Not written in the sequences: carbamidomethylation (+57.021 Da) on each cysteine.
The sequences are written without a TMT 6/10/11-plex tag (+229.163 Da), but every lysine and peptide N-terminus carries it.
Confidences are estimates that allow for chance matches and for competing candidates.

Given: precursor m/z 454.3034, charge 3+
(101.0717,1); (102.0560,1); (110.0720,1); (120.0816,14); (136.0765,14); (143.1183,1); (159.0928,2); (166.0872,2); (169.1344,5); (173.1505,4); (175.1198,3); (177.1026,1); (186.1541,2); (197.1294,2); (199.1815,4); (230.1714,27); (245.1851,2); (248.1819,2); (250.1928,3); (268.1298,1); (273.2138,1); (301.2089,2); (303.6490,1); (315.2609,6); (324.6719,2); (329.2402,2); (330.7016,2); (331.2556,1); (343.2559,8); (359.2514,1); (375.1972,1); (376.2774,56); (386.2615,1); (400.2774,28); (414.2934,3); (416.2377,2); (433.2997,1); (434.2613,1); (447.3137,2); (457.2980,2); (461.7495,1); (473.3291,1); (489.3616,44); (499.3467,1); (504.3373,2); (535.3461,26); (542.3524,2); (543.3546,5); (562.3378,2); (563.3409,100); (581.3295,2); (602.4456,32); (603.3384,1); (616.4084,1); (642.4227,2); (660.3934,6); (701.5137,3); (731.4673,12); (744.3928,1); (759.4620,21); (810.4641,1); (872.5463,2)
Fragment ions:
* 376.2774 = y(1) +K
* 489.3616 = y(2) +L
* 245.1851 = y(2)++
* 602.4456 = y(3) +L
* 701.5137 = y(4) +V
* 343.2559 = b(1) +I
* 400.2774 = b(2) +G
* 563.3409 = b(3) +Y
* 660.3934 = b(4) +P
* 759.4620 = b(5) +V
* 872.5463 = b(6) +L
* 359.2514 = y(1)-NH3
* 315.2609 = a(1)
* 535.3461 = a(3)
* 731.4673 = a(5)
* 169.1344 = internal PV-CO
* 197.1294 = internal PV
* 136.0765 = Y immonium
* 230.1714 = tag ion
Suggested sequence: IGYPVLLK - very likely
Monoisotopic mass: 1359.8896 Da
Matched intensity: 81%
Cleavages seen: 7 of 7
Observed mass: 1359.888 Da

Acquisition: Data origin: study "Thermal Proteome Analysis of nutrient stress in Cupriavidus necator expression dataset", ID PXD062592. The specimen is from Cupriavidus necator H16. Sample details: strain: H16; material: cells. Proteins were cut into peptides with trypsin. Run on Q Exactive. Fragment m/z values are singly charged equivalents where a charge could be assigned, and as recorded otherwise.